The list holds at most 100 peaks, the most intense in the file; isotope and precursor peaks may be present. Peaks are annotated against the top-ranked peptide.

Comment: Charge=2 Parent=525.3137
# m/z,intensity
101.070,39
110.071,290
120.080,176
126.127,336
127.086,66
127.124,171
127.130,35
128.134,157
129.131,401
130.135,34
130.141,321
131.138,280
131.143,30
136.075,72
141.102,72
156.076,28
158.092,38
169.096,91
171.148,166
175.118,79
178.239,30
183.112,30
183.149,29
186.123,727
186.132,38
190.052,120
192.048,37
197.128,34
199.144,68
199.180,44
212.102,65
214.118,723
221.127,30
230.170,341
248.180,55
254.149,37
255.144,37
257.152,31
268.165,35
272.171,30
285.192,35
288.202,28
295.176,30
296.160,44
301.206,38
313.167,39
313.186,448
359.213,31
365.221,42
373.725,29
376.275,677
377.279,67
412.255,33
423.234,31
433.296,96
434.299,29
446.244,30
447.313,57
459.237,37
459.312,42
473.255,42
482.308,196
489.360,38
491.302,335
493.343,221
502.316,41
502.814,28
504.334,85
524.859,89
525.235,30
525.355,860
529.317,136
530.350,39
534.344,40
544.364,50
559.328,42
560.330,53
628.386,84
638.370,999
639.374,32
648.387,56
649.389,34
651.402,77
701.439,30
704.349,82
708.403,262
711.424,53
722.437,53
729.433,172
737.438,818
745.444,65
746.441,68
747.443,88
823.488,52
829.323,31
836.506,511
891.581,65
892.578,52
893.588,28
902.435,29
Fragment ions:
* 376.275 = y1 +K(+229.16)
* 491.302 = y2 +D
* 638.370 = y3 +F
* 737.438 = y4 +V
* 836.506 = y5 +V
* 214.118 = b2 +NV
* 313.186 = b3 +V
* 412.255 = b4 +V
* 559.328 = b5 +F
* 295.176 = b3-H2O
* 296.160 = b3-NH3
* 186.123 = a2
* 285.192 = a3
* 171.148 = int VV-CO
* 199.144 = int VV
* 120.080 = imm. F
* 230.170 = tag ion
* 126.127 = reporter
* 127.124 = reporter
* 127.130 = reporter
* 128.134 = reporter
* 129.131 = reporter
* 130.135 = reporter
* 130.141 = reporter
* 131.138 = reporter
* 131.143 = reporter
* 377.279 = y1 13C
* 639.374 = y3 13C
Potential peptides:
1. NVVVFDK(+229.16), probability 95%
PTMs: a TMT 6/10/11-plex tag on K7
Chemical formula: C46[13C]4H81N10[15N]O13
Monoisotopic mass: 1048.6120 Da
Precursor mass error: +0.8 ppm
Order taken from the database: N1-V2

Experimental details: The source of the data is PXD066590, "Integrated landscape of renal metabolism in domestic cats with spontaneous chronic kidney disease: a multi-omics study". The sample comes from Felis catus. Sample conditions: material: kidney cortex. The protease here was trypsin. Acquisition was done on Orbitrap Fusion Lumos.